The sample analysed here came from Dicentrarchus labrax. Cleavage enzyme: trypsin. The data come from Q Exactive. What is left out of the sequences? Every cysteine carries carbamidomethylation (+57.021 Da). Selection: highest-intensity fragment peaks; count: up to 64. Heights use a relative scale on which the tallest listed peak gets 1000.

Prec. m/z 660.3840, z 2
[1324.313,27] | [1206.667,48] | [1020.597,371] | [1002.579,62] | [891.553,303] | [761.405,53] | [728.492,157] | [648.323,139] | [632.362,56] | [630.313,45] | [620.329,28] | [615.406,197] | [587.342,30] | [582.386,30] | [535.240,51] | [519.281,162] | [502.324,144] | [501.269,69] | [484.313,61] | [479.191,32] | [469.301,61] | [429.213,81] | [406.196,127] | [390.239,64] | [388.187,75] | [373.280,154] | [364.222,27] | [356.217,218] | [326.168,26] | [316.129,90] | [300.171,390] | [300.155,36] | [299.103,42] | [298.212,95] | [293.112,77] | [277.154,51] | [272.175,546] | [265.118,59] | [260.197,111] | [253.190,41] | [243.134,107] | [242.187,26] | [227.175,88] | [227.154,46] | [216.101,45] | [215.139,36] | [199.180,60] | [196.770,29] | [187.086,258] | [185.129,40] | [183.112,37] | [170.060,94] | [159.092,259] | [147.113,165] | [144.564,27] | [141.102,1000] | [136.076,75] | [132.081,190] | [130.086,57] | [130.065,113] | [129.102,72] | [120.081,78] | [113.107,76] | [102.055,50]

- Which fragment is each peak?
  102.055 is E immonium; 129.102 is y1-H2O; 130.086 is y1-NH3; 136.076 is Y immonium; 147.113 is y1; 159.092 is W immonium; 199.180 is int. LL-CO; 215.139 is int. LE-CO; 227.175 is int. LL; 242.187 is y2-H2O; 243.134 is int. LE; 260.197 is y2; 265.118 is int. EY-CO; 272.175 is a2; 277.154 is int. YL; 293.112 is int. EY; 300.171 is b2; 316.129 is int. WE; 356.217 is int. LLE; 373.280 is y3; 388.187 is int. EYL-H2O; 390.239 is int. YLL; 406.196 is int. EYL; 429.213 is b3; 469.301 is int. LLEL; 479.191 is int. WEY; 484.313 is y4-H2O; 502.324 is y4; 519.281 is int. EYLL; 615.406 is y5; 728.492 is y6; 891.553 is y7; 1002.579 is y8-H2O; 1020.597 is y8; 1206.667 is y9

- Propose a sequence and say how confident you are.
  LWEYLLELLK
Assignment confidence: 99%
Other candidates: none in contention

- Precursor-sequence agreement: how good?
  The calculated m/z comes out at 660.3841, for an error of -0.2 ppm.